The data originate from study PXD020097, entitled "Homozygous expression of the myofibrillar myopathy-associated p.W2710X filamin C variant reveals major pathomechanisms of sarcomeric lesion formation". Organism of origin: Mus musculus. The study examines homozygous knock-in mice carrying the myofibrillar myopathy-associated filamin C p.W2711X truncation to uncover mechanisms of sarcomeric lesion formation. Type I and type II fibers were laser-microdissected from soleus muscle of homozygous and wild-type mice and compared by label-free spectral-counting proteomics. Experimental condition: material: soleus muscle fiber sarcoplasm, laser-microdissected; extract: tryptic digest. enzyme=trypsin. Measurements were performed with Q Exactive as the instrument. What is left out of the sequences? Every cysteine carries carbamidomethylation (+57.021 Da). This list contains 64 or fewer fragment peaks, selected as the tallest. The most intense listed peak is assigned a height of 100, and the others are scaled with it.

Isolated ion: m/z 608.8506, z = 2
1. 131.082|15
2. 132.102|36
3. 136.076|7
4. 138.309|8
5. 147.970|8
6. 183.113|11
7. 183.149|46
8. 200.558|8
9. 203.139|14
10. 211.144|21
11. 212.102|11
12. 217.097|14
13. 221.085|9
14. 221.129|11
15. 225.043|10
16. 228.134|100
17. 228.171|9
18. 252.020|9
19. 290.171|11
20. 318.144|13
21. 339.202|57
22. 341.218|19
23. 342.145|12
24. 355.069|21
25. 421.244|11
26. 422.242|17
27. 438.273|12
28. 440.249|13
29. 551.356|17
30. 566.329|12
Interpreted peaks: 132.102 is y1 +L, 203.139 is y2 +A, 290.171 is y3 +S, 228.134 is b2 +IN, 341.218 is b3 +L, 438.273 is b4 +P, 551.356 is b5 +I, 421.244 is b4-NH3, 339.202 is int(PIQ), 440.249 is int(PIQT)
Suggested sequence: INLPIQTFSAL
Certainty: 99%
Mods: none
Molecular formula: C57H93N13O16
Theoretical neutral mass: 1215.6863 Da
Share of listed intensity explained: 52%
Protein's organism: Mus musculus
Neutral mass: 1215.687 Da
Cleavage: one end was not made by the enzyme